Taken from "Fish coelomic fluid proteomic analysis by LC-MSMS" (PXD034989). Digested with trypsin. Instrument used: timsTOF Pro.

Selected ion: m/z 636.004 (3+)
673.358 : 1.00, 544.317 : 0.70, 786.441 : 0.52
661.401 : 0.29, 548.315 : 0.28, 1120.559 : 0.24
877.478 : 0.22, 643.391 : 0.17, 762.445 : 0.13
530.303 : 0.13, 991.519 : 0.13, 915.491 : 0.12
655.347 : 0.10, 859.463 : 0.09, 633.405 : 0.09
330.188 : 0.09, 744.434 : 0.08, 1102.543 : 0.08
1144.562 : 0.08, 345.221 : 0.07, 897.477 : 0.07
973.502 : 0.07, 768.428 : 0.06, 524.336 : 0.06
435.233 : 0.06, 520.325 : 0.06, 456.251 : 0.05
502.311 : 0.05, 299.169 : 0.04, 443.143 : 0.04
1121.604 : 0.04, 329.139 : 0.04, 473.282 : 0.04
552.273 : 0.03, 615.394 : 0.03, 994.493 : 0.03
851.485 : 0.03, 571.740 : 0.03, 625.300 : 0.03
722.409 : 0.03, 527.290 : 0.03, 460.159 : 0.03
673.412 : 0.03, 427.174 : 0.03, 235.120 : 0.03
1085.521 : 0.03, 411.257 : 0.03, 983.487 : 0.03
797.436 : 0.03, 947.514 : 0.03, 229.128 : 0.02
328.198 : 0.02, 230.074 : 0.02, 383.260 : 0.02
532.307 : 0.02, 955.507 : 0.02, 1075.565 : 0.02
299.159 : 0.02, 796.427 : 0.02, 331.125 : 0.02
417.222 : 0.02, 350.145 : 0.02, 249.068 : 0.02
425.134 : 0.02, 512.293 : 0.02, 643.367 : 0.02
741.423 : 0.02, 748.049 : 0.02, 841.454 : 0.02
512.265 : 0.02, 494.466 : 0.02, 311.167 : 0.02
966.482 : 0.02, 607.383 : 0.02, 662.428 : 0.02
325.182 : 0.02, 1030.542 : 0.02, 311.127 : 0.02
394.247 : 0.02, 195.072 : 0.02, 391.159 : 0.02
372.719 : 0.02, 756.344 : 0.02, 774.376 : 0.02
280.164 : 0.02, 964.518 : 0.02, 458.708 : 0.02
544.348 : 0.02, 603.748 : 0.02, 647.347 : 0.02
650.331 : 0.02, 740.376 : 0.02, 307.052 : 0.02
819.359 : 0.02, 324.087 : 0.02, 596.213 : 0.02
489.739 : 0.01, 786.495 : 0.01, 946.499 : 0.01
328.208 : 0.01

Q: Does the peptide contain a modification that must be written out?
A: None.

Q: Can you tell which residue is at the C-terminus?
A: Arginine, written R.

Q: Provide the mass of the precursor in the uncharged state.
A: 1904.990 Da [(m/z − 1.00728) × 3].

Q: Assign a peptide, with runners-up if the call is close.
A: HPLSLITDNELEAQVAR 99%

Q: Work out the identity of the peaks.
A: 229.128 y2-NH3, 235.120 b2, 299.169 int(AQV), 328.198 y3-NH3, 330.188 b3-H2O, 331.125 int(TDN), 345.221 y3, 372.719 b7-H2O^2, 411.257 int(PLSL), 417.222 b4-H2O, 435.233 b4, 456.251 y4-NH3, 473.282 y4, 520.325 a5, 527.290 y5-NH3, 530.303 b5-H2O, 544.317 y5, 548.315 b5, 552.273 b10-NH3^2, 633.405 a6, 643.391 b6-H2O, 655.347 y6-H2O, 661.401 b6, 673.358 y6, 744.434 b7-H2O, 762.445 b7, 768.428 y7-H2O, 786.441 y7, 859.463 b8-H2O, 877.478 b8, 897.477 y8-H2O, 915.491 y8, 973.502 b9-H2O, 991.519 b9, 1102.543 b10-H2O, 1120.559 b10, 1144.562 y10